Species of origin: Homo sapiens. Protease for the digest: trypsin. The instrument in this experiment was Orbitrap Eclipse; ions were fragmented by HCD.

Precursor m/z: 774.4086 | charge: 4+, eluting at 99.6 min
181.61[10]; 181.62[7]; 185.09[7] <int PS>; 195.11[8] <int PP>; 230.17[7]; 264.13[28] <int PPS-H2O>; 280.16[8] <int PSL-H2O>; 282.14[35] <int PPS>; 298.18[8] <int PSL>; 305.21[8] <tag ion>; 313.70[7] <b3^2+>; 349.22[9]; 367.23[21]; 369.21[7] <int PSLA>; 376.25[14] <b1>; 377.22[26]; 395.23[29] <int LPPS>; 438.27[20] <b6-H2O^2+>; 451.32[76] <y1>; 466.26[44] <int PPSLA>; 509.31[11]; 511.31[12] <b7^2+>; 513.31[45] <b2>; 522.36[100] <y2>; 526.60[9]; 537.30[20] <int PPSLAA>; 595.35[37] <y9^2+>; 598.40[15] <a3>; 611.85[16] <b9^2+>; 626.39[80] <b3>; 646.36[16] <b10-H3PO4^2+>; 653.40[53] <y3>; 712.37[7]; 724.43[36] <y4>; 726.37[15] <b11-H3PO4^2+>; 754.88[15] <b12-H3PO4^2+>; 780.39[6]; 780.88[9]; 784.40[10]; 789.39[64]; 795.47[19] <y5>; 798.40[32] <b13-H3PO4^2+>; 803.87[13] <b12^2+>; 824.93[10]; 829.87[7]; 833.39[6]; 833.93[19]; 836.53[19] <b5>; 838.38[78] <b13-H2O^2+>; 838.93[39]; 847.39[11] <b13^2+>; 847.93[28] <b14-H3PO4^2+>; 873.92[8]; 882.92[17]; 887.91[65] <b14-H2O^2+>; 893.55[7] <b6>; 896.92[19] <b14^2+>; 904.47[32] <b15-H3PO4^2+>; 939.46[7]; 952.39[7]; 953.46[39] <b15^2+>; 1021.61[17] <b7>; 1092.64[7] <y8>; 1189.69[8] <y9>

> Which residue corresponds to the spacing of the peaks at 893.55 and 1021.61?
Here the gap is 128.06, a match for glutamine (Q) with its residue mass of 128.06.

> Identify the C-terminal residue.
It is lysine (K).

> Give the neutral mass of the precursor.
Subtract 1.00728 from the m/z and multiply the result by 4: 3093.605 Da.

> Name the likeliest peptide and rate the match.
{"[TMTpro]-AHLPLGQSNS[Phospho]C[Carbamidomethyl]GSVLPPSLAAMAK[TMTpro]": "very likely", "[TMTpro]-AHLPLGQS[Phospho]NSC[Carbamidomethyl]GSVLPPSLAAMAK[TMTpro]": "long shot"}
The peaks do not settle the modification site.

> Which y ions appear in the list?
y1, y2, y3, y4, y5, y8 and y9.

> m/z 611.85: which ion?
The ion observed at m/z 611.85 is b9^2+. It represents the first 9 residues (AHLPLGQSN), charge 2+.

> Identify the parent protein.
Pleckstrin homology-like domain family B member 2 (PHLDB2, Q86SQ0), residues 925 to 948.